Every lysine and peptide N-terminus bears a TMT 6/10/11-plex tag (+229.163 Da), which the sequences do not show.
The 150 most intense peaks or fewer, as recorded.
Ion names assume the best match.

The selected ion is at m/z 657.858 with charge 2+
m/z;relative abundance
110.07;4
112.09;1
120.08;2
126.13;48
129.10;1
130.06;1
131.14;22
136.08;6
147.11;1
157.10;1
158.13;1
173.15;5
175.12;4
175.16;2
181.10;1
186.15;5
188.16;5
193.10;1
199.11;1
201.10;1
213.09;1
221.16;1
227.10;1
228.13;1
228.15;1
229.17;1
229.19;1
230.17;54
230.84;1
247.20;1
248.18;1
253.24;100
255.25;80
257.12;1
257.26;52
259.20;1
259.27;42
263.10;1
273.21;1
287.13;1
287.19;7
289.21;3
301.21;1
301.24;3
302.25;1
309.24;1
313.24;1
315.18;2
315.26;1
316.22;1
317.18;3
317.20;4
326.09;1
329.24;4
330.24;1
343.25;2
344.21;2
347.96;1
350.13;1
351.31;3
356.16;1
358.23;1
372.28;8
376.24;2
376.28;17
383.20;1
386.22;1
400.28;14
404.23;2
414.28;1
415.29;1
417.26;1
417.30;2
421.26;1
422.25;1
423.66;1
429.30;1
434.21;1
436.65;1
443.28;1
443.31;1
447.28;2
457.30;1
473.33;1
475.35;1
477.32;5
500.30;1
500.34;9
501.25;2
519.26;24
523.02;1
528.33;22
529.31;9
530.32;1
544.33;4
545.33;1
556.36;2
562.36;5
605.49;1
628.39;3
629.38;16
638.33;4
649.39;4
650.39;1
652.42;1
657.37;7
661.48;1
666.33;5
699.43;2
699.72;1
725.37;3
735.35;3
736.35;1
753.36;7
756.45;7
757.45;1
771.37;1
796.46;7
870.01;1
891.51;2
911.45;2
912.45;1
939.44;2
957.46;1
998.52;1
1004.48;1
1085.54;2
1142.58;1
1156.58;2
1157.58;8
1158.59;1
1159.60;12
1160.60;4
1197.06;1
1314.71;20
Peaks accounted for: y1 +K = 376.28 | y2 +W = 562.36 | y3 +S = 649.39 | y4 +F = 796.46 | y6 +SD = 998.52 | b1 +S = 317.20 | b2 +S = 404.23 | b3 +D = 519.26 | b4 +F = 666.33 | b5 +S = 753.36 | b6 +W = 939.44 | b2-H2O = 386.22 | b3-H2O = 501.25 | b5-H2O = 735.35 | a1 = 289.21 | a2 = 376.24 | a4 = 638.33 | a5 = 725.37 | a6 = 911.45 | precursor = 1314.71 | immonium F = 120.08 | whole tag = 230.17 | reporter = 126.13 | reporter = 131.14 | y3 M+1 = 650.39 | b5-H2O M+1 = 736.35 | a6 M+1 = 912.45
Call: SSDFSWK (confidence 85%)
PTMs: only the fixed ones
Backbone bonds with an ion: 6 of 6
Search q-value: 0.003
Taxon: Pisum sativum
Peptide ends: one end was not made by the enzyme
Order not fixed by the main ion series: none

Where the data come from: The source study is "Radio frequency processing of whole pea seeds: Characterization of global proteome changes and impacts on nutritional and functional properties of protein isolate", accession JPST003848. Species: Lathyrus oleraceus subsp. oleraceus. Experimental condition: material: seed protein isolate. Enzyme: trypsin. These spectra were measured on Q Exactive.